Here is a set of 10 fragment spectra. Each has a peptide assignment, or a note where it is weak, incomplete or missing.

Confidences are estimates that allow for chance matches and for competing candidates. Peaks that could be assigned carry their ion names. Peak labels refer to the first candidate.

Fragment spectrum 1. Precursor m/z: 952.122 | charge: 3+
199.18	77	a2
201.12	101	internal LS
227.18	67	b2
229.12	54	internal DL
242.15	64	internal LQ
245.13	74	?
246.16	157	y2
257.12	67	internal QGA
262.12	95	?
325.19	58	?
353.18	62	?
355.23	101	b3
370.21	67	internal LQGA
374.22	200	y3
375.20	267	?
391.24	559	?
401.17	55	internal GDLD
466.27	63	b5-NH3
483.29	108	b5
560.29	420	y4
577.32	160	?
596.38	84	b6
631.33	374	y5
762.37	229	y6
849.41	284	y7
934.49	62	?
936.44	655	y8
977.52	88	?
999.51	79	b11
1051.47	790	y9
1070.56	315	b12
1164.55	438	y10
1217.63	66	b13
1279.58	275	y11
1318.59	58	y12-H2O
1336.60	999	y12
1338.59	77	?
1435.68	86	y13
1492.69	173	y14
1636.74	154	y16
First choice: LLQGALSSDGGAFGSGVGDLDSSMAWQAR via the M+1 peak
Match probability: 0.99
Not ruled out: nothing close
Modifications: none
Neutral mass: 2853.344 Da (M+1 peak)
Stretches of unproven order: G4-A5, S7-G11, G14-S15, A28-R29

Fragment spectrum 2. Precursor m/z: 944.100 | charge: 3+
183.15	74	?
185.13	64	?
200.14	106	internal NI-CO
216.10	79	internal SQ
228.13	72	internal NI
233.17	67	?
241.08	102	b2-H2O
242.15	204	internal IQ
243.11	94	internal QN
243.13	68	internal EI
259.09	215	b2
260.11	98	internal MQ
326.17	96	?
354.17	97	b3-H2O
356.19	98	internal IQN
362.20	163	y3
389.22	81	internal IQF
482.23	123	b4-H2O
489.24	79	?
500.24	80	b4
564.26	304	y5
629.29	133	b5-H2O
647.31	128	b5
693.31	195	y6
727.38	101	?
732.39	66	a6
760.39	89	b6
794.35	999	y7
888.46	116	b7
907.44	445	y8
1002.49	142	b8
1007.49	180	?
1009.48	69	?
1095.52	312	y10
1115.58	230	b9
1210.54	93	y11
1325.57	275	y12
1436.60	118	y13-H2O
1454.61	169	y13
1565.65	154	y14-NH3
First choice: EEIQFIQNIMQEDDSTITESDSQK via the M+2 peak
Match probability: 0.99
Not ruled out: nothing close
Modifications: none
Neutral mass: 2829.278 Da (M+2 peak)
Stretches of unproven order: I3-Q4, M10-Q11, S15-T16, S20-D21, S22-K24

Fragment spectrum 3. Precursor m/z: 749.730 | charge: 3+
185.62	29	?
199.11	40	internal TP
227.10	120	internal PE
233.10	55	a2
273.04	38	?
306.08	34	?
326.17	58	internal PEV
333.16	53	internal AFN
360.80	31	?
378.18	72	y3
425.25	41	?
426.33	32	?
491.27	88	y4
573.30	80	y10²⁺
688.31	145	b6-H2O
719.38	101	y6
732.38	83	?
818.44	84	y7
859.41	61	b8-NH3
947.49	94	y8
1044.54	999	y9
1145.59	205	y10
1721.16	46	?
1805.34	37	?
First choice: EMAFNLLGLLTPEVVELCQK
Match probability: 0.90
Not ruled out: nothing close
Modifications: none
Neutral mass: 2246.168 Da
Stretches of unproven order: E1-L10, V15-E16, C18-K20

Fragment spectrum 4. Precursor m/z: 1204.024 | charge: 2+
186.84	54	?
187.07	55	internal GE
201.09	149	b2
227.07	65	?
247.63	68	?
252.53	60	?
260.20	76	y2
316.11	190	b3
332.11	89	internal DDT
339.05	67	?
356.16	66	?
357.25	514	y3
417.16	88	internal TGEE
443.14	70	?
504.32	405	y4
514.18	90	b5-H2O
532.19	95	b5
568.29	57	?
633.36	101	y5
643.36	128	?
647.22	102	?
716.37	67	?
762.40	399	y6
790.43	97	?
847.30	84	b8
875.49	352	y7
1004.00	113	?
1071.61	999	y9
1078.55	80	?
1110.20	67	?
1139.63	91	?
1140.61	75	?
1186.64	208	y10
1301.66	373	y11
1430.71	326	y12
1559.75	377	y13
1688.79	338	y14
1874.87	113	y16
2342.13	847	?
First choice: AEDDTGEEEEDDPVIEEFPLK via the M+1 peak
Match probability: 0.99
Not ruled out: nothing close
Modifications: none
Neutral mass: 2406.033 Da (M+1 peak)
Stretches of unproven order: A1-E2, D4-T5, G6-E7, P13-V14, L20-K21

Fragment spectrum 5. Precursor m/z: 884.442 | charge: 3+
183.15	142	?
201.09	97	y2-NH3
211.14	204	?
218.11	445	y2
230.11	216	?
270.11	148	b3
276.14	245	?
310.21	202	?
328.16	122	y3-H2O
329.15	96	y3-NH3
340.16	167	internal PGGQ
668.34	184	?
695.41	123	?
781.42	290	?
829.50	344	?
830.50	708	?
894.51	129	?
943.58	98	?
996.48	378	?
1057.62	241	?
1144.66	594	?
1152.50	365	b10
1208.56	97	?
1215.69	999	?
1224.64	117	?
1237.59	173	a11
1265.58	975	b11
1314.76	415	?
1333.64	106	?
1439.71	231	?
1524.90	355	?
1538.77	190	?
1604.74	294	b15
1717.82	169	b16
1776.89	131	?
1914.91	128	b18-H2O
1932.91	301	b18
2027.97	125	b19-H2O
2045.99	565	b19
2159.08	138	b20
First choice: GPDPEVYQHEIPGGQLTNLLFQAQ
Match probability: 0.90
Not ruled out: nothing close
Modifications: none
Neutral mass: 2650.304 Da
Stretches of unproven order: G1-D3, P4-E10, P12-Q15, T17-N18, F21-Q22, A23-Q24

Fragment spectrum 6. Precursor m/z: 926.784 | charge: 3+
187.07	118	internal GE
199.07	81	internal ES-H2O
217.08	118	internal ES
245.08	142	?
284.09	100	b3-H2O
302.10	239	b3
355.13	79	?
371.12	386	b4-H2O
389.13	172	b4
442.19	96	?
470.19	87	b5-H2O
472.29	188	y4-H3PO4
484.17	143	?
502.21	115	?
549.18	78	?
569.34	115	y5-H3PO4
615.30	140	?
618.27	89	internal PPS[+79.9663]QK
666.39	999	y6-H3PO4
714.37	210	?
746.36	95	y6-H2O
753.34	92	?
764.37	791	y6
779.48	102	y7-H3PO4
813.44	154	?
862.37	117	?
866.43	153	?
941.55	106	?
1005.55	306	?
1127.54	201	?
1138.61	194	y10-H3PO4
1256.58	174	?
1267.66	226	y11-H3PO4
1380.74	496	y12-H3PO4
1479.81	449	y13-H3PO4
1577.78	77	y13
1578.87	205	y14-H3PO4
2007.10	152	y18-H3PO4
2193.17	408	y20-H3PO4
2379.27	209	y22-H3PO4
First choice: DGESVDASDLLVVLEEETLPPS[+79.9663]QKK
Match probability: 0.95
Not ruled out: nothing close
Modifications: phosphorylation on S22
Neutral mass: 2777.330 Da
Stretches of unproven order: D1-E3, V5-V12, V13-L19, P20-K25

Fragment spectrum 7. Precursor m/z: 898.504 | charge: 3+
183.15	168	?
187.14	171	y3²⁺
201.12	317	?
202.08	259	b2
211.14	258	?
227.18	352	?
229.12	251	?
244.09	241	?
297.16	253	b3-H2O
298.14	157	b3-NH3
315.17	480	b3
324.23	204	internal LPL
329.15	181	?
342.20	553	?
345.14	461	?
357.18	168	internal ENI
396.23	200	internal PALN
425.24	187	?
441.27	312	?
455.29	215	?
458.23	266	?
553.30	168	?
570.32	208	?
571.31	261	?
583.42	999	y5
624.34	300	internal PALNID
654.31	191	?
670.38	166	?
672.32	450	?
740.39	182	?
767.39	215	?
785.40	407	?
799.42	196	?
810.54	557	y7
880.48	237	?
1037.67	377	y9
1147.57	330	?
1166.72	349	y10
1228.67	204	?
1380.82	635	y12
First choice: NSIMSLSAPALNIDVENINLPLLIK via the M+1 peak
Match probability: 0.90
Not ruled out: nothing close
Modifications: none
Neutral mass: 2692.490 Da (M+1 peak)
Stretches of unproven order: N1-S2, M4-I13, D14-V15, N17-I18, N19-L20, P21-L22, L23-K25

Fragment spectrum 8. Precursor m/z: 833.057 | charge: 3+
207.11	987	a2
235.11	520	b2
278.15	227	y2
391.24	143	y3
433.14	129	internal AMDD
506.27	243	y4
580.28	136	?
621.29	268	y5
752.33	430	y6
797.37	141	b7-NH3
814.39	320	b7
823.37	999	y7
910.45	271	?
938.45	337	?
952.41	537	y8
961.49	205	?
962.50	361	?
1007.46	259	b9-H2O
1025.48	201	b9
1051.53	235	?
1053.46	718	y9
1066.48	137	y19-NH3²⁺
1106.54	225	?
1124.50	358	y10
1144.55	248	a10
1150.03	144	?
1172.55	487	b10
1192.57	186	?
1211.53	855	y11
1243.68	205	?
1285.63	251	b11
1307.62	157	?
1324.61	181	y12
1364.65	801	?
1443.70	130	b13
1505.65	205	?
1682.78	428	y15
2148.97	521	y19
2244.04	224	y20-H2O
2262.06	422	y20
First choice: AYINTNHPNFLSATEAMDDIMK via the M+1 peak
Match probability: 0.99
Not ruled out: nothing close
Modifications: none
Neutral mass: 2496.149 Da (M+1 peak)
Stretches of unproven order: A1-Y2, N4-H7, P8-N9, M21-K22

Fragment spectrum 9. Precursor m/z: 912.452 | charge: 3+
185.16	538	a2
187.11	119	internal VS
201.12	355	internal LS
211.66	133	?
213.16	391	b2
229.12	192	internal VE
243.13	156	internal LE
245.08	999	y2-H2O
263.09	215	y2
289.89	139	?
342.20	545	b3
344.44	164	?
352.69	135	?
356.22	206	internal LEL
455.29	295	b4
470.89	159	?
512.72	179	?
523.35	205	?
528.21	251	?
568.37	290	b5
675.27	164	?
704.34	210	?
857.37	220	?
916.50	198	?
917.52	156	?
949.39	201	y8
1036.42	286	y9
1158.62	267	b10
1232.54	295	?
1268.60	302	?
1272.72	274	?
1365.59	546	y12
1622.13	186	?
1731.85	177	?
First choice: VLELLSNFQNLVSEISSDHTFVED
Match probability: 0.90
Not ruled out: nothing close
Modifications: none
Neutral mass: 2734.334 Da
Stretches of unproven order: V1-L2, S6-N10, L11-V12, S13-I15, S17-V22, E23-D24

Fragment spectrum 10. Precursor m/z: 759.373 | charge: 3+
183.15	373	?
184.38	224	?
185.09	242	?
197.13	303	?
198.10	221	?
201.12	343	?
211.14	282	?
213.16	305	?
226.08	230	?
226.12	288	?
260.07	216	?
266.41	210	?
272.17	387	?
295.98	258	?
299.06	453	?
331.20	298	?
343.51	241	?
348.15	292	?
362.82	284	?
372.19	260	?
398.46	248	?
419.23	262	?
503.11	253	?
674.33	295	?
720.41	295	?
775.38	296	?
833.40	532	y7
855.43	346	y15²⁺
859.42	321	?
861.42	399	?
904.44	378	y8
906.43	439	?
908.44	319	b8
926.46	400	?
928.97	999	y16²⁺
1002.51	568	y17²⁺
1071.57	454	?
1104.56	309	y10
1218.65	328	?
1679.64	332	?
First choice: TGNFFLLDEISLADDSVLER + a sodium ion in place of a proton (+21.982 Da) (site open)
Match probability: 0.40
Not ruled out: QPGSTIVAGDIM[+15.9949]AIMTLDDPSK - 0.15; other - 0.45
Neutral mass: 2275.097 Da

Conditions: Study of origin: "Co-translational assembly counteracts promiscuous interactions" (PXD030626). Sample: Saccharomyces cerevisiae. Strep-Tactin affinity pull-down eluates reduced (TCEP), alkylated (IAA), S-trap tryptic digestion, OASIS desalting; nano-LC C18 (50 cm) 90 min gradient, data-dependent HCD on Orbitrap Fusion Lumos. The digesting enzyme was trypsin. Instrument = Orbitrap Fusion Lumos. Peaks come from MaxQuant's processed lists, in which most multiply charged fragments are given as 1+.